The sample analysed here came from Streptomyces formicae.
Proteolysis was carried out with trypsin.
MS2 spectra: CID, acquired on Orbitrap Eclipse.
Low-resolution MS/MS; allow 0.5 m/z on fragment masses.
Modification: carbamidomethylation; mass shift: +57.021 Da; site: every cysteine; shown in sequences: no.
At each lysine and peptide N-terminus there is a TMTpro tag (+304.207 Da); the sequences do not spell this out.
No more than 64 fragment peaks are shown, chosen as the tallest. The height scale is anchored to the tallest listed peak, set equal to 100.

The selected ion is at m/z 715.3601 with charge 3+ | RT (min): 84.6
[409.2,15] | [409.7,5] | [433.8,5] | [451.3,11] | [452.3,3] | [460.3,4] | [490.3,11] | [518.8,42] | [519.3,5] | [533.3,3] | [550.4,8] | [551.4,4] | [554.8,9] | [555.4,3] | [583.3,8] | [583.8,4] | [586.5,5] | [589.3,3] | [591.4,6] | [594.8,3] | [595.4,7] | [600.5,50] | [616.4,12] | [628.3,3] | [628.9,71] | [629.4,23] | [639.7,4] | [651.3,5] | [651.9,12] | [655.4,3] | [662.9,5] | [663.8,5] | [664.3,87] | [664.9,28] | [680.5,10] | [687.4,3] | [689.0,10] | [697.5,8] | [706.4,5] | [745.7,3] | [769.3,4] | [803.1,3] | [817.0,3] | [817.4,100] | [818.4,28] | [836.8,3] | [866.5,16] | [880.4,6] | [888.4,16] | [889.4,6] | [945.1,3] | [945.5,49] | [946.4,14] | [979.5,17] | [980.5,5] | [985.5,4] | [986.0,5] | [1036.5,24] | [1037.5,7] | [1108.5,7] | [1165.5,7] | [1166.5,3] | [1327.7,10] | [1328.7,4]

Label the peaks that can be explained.
y4: 460.3
y5 +E: 589.3
y7 +PM: 817.4
y7^2: 409.2
y8 +A: 888.4
y9 +G: 945.5
y10 +Y: 1108.5
y10^2: 554.8
y11 +G: 1165.5
y11^2: 583.3
b2 +EV: 533.3
b3 +F: 680.5
b5 +GE: 866.5
b6 +L: 979.5
b6^2: 490.3
b7 +G: 1036.5
b7^2: 518.8
b8^2 +Y: 600.5
b9^2 +G: 628.9
b10 +A: 1327.7
b10^2: 664.3
b16^2: 985.5
b8-H2O^2: 591.4
b10-H2O^2: 655.4
y7 isotope: 818.4
y8 isotope: 889.4
y9 isotope: 946.4
b6 isotope: 980.5
b7 isotope: 1037.5
y11 isotope: 1166.5
b10 isotope: 1328.7

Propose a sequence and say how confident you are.
EVFGELGYGAPMEDVAR (prob. 0.99)